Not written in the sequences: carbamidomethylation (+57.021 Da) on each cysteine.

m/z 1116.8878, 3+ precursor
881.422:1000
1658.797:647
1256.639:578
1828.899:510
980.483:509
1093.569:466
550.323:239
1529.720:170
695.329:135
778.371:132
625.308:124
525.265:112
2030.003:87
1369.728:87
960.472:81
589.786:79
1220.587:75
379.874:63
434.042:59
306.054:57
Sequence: [Carbamyl]-SYKQDISLAEAASLAVECIYLVSEDKSSTK
ID confidence: 35%
Neutral mass: 3347.642 Da
Peak annotations:
881.422:1000 (y8)
1658.797:647 (y14)
1256.639:578 (y11)
1828.899:510 (y16)
980.483:509 (y9)
1093.569:466 (y10)
550.323:239 (y5)
1529.720:170 (unknown)
695.329:135 (b13-H2O++)
778.371:132 (b6)
625.308:124 (b11++)
525.265:112 (b9++)
2030.003:87 (unknown)
1369.728:87 (y12)
960.472:81 (b8-H2O)
589.786:79 (b10++)
1220.587:75 (unknown)
379.874:63 (unknown)
434.042:59 (unknown)
306.054:57 (unknown)

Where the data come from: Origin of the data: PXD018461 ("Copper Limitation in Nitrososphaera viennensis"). Organism: Nitrososphaera viennensis EN76. The sample: strain: EN76; material: cells; treatment: copper limitation (TETA chelator); time: 13 days; extract: TRIzol protein extract. Proteins were subjected to digestion with trypsin. Run on Q Exactive Plus. Multiply charged fragments may be listed at their singly charged m/z, since the data were charge-deconvoluted.